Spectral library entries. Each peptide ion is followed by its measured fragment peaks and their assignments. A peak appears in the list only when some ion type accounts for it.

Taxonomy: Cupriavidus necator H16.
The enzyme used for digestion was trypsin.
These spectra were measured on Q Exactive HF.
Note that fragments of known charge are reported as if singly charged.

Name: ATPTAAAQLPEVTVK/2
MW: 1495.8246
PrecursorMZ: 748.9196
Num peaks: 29
101.072 145 imm(Q)
129.102 408 y1-18
130.087 211 y1-17
145.097 367 a2
147.113 588 y1
171.113 666 int(TP-28)
173.092 349 b2
181.097 582 int(TP-18)
199.108 809 int(TP)
227.102 311 int(PE)
246.182 163 y2
252.135 895 b3-18
270.144 578 b3
313.187 147 int(AQL)
326.173 230 int(PEV)
341.181 607 int(PTAA)
347.229 244 y3
412.222 149 int(PTAAA)
424.220 142 b5-18
427.216 160 int(PEVT)
446.296 188 y4
495.256 150 b6-18
672.393 999 y6
785.477 313 y7
913.532 174 y8
984.577 320 y9
1055.599 354 y10
1126.641 332 y11
1227.686 142 y12
Assignment confidence: secure, 99%